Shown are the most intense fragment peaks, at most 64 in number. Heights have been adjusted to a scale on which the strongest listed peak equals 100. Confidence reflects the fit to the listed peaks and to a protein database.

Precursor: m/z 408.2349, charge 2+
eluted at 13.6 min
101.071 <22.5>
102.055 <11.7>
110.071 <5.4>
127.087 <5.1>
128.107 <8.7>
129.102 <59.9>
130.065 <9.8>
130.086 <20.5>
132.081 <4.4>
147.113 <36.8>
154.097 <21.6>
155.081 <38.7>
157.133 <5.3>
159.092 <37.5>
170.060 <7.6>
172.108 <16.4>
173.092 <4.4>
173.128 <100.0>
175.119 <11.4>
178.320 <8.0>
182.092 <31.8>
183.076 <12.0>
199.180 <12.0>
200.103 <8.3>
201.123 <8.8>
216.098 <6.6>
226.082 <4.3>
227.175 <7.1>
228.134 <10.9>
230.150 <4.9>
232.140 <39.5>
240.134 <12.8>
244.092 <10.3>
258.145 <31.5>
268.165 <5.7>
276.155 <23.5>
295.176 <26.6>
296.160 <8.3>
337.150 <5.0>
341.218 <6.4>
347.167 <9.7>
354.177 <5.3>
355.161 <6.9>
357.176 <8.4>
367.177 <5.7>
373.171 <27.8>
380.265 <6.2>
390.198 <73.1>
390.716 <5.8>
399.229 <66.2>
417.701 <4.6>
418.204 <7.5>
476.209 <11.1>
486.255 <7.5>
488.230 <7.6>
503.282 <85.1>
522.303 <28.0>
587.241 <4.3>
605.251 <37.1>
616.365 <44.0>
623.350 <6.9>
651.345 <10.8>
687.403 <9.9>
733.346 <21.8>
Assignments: 101.071 (a1) | 102.055 (imm. E) | 129.102 (y1-H2O) | 130.086 (y1-NH3) | 147.113 (y1) | 172.108 (a2) | 182.092 (b2-H2O) | 183.076 (b2-NH3) | 199.180 (internal-LL-CO) | 200.103 (b2) | 216.098 (internal-NE-CO) | 226.082 (internal-NE-H2O) | 227.175 (internal-LL) | 228.134 (internal-LN) | 244.092 (internal-NE) | 258.145 (y2-H2O) | 276.155 (y2) | 295.176 (b3-H2O) | 296.160 (b3-NH3) | 341.218 (internal-LLN) | 357.176 (internal-LNE) | 373.171 (y3-NH3) | 390.198 (y3) | 399.229 (parent-H2O²⁺) | 486.255 (y4-NH3) | 503.282 (y4) | 522.303 (b5-H2O) | 616.365 (y5) | 651.345 (b6-H2O) | 687.403 (y6)
Candidate: QALLNEK - 98%
PTMs: none; Chemical formula: C35H62N10O12; Calculated monoisotopic mass: 814.4549 Da; Share of listed intensity explained: 60%; Bonds covered: 6 of 6; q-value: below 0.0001
Another precursor seems to contribute: TVWTKEEDGR (3+), giving 175.119 (y1) | 201.123 (b2) | 232.140 (y2) | 347.167 (y3) | 476.209 (y4) | 605.251 (y5) | 733.346 (y6)

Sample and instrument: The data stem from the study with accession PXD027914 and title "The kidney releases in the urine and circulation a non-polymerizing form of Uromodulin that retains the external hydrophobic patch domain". Proteolytic enzyme: trypsin. Peptide fragmentation: HCD.